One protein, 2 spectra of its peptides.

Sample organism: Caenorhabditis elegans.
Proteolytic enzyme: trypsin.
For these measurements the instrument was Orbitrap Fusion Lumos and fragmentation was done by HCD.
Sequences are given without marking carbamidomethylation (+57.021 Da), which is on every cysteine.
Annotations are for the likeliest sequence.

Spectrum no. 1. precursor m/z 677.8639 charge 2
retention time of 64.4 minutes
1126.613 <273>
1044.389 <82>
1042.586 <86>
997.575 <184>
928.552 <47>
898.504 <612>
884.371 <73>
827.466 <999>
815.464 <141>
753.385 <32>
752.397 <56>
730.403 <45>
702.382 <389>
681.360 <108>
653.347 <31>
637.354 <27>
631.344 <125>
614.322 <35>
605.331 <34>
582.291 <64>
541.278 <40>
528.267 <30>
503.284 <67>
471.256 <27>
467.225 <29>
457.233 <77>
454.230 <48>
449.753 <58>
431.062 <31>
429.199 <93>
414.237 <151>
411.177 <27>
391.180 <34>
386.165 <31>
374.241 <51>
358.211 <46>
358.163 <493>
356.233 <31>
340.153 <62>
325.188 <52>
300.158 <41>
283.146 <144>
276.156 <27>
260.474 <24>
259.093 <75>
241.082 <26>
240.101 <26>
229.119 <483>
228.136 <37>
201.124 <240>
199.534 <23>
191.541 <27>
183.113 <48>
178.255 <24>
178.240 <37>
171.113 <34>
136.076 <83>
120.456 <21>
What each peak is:
| m/z | ion |
|---|---|
| 171.113 | internal-VA |
| 201.124 | a2 |
| 228.136 | internal-VQ |
| 229.119 | b2 |
| 241.082 | internal-EE-H2O |
| 259.093 | internal-EE |
| 300.158 | internal-EVA |
| 325.188 | internal-PVQ |
| 340.153 | b3-H2O |
| 356.233 | y3-H2O |
| 358.163 | b3 |
| 374.241 | y3 |
| 386.165 | internal-QEQ |
| 414.237 | y7++ |
| 429.199 | internal-EEVA |
| 449.753 | y8++ |
| 454.230 | internal-PVQE |
| 457.233 | b4 |
| 503.284 | y4 |
| 528.267 | b5 |
| 582.291 | internal-PVQEQ |
| 614.322 | y5-NH3 |
| 631.344 | y5 |
| 681.360 | internal-PVQEQV |
| 827.466 | y7 |
| 898.504 | y8 |
| 997.575 | y9 |
| 1126.613 | y10 |
Call: VEEVAPVQEQVK
How sure: 99%
Probably co-isolated: GAGQNIIPASTGAAK (2+), giving b6 541.278, y7 605.331, y8 702.382, y9 815.464, y10 928.552

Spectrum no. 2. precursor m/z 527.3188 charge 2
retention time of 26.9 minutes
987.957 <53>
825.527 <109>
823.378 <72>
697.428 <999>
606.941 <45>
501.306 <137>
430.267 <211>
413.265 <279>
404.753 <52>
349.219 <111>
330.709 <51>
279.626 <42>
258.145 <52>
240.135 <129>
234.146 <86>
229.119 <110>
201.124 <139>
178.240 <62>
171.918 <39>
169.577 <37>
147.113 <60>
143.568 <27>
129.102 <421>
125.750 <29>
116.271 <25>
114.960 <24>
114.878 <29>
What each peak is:
| m/z | ion |
|---|---|
| 129.102 | y1-H2O |
| 147.113 | y1 |
| 201.124 | a2 |
| 229.119 | b2 |
| 234.146 | y2 |
| 240.135 | internal-EK-H2O |
| 258.145 | internal-EK |
| 349.219 | y7++ |
| 404.753 | y8-NH3++ |
| 413.265 | y8++ |
| 430.267 | y4 |
| 501.306 | y5 |
| 697.428 | y7 |
| 825.527 | y8 |
Call: VEKPVAPVSK
How sure: 99%

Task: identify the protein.
Nucleolar protein 16 (CELE_F49E2.5, A0A4V0IKJ7).

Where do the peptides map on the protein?
VEEVAPVQEQVK (538-549), VEKPVAPVSK (809-818).

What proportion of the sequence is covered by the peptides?
22 of 1316 amino acid residues (2%).